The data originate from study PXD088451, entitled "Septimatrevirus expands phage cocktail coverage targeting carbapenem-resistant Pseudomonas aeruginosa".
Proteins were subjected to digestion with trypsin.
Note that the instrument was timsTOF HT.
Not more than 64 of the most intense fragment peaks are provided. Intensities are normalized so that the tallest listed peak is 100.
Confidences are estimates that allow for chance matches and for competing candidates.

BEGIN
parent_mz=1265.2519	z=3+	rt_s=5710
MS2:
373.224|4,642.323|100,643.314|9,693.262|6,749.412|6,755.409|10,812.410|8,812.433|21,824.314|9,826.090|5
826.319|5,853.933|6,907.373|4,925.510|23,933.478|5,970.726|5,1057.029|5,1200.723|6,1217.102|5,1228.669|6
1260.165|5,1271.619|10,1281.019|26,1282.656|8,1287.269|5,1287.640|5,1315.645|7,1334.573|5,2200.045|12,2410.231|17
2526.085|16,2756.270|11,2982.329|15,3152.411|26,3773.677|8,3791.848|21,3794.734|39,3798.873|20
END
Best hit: IDEN(+0.98)GYMTIEGC(+57.02)PISSYGVFQYSAGQLGLPGDPTR
Chance of being right: 80%
Also possible: none
Assignments: 373.224 is y3, 642.323 is y6, 693.262 is b6, 755.409 is y7, 812.433 is y8, 824.314 is b7, 853.933 is y16 2+, 925.510 is y9, 1057.029 is y20 2+, 2200.045 is y21, 2410.231 is y23, 2526.085 is b22, 2756.270 is y26, 2982.329 is b27, 3152.411 is b29